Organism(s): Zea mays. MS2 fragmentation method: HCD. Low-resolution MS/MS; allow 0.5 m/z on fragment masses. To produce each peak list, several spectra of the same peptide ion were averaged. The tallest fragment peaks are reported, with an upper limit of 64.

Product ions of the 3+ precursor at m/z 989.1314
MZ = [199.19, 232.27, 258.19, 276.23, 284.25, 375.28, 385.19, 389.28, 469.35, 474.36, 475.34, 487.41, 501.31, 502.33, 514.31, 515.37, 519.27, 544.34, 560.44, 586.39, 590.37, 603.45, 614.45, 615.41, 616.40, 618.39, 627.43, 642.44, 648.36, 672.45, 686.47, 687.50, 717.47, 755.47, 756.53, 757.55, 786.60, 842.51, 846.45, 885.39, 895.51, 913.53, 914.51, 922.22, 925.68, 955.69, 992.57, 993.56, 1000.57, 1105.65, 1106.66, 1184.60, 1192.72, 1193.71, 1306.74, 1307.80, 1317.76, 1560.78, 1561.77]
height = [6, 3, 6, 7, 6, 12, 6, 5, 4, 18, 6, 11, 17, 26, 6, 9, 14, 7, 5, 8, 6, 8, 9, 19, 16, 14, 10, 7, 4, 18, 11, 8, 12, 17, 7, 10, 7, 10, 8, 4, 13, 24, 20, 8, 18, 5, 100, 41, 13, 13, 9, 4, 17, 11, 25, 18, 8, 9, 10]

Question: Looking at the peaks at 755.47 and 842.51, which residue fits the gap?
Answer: Observed difference: 87.04. Matching residue: serine (S). Residue mass: 87.03.

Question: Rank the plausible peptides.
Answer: KPGDDELSASTTDAGDVNSLPEYEVVEK 0.99

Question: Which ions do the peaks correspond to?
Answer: 258.19 y2-H2O; 276.23 y2; 375.28 y3; 474.36 y4; 475.34 y4 iso1; 586.39 y5-NH3; 603.45 y5; 614.45 a6; 642.44 b6; 755.47 b7; 756.53 b7 iso1; 842.51 b8; 895.51 y7; 913.53 b9; 922.22 b19-H2O++; 992.57 y8; 993.56 y8 iso1; 1000.57 b10; 1105.65 y9; 1106.66 y9 iso1; 1184.60 b12-H2O; 1192.72 y10; 1193.71 y10 iso1; 1306.74 y11; 1307.80 y11 iso1; 1317.76 b13; 1560.78 b16; 1561.77 b16 iso1

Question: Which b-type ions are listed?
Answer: b6, b7, b8, b9, b10, b13 and b16.